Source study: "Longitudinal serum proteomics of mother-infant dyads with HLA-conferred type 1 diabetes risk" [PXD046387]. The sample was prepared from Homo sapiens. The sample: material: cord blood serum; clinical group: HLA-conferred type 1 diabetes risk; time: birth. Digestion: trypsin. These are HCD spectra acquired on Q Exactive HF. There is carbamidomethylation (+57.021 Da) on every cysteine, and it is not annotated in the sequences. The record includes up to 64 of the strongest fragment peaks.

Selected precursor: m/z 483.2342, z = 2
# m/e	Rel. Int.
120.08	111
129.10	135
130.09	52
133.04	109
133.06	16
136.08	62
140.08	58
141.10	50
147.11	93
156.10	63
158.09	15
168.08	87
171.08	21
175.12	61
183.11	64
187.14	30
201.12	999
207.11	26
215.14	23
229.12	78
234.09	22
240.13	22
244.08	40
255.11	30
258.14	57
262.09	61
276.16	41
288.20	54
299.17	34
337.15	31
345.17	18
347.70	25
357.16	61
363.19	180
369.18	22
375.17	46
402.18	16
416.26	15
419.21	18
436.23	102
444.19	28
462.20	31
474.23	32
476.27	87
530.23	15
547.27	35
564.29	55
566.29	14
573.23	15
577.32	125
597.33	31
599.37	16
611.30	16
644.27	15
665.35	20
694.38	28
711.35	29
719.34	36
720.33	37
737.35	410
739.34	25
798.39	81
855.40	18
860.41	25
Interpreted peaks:
- a2, 201.12
- y6, 737.35
- y3, 363.19
- y1-H2O, 129.10
- y5, 577.32
- immonium C(cam), 133.04
- y1, 147.11
- y4, 476.27
- b2, 229.12
- internal ICT-H2O, 357.16
- internal CT, 262.09
- y2-H2O, 258.14
- y1-NH3, 130.09
- internal ICT, 375.17
- y2, 276.16
- internal CT-H2O, 244.08
- y6-NH3, 720.33
- y6-H2O, 719.34
- p-H2O++, 474.23
- internal CTLS, 462.20
- internal TL-CO, 187.14
- internal TL, 215.14
- internal CT-CO, 234.09
- y6++, 369.18
- y3-H2O, 345.17
Assignment: DICTLSEK (high, 99%)
Chemical formula: C39H68N10O16S
Theoretical neutral mass: 964.4535 Da
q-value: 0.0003
Organism: Homo sapiens
Neutral mass: 964.454 Da
Termini: one end was not made by the enzyme